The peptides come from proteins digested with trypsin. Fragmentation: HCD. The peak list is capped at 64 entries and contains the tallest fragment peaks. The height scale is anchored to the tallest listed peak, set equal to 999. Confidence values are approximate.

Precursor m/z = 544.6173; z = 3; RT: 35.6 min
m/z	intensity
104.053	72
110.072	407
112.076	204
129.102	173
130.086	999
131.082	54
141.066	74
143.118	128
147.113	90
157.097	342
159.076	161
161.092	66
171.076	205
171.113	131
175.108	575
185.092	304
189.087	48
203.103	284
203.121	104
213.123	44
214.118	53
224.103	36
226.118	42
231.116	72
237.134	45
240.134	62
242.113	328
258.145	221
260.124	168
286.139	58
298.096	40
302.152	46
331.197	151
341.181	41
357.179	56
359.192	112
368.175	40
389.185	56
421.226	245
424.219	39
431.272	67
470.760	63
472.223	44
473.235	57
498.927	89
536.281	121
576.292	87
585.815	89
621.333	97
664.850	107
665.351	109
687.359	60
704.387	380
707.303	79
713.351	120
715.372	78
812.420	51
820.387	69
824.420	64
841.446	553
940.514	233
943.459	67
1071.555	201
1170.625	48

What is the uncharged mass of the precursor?
1630.830 Da. Working: subtract the proton mass 1.00728 from the m/z, then multiply by 3.

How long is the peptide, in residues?
Length: 14 residues.

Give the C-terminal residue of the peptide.
K (lysine).

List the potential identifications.
TTTSAVMVHC[+57.0215]LRQK
Confidence in the match: confident, 99%

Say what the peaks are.
immonium M: 104.053
immonium H: 110.072
y1-H2O: 129.102
y1-NH3: 130.086
int. SA-CO: 131.082
int. SA-H2O: 141.066
int. AV-CO: 143.118
y1: 147.113
int. SA: 159.076
int. TS-CO: 161.092
int. TS-H2O: 171.076
int. AV: 171.113
a2: 175.108
b2-H2O: 185.092
int. TS: 189.087
b2: 203.103
int. VM-CO: 203.121
int. VM: 231.116
int. VH: 237.134
int. TSA-H2O: 242.113
y2-NH3: 258.145
int. TSA: 260.124
b3-H2O: 286.139
int. HC[+57.0215]: 298.096
int. AVM: 302.152
int. TSAV: 359.192
int. MVH: 368.175
int. SAVM: 389.185
y6++: 421.226
y3: 431.272
y7++: 470.760
y8++: 536.281
y9++: 585.815
y10++: 621.333
y11++: 664.850
y11++ isotope: 665.351
y5-NH3: 687.359
y5: 704.387
y12++: 715.372
y6-NH3: 824.420
y6: 841.446
y7: 940.514
y8: 1071.555
y9: 1170.625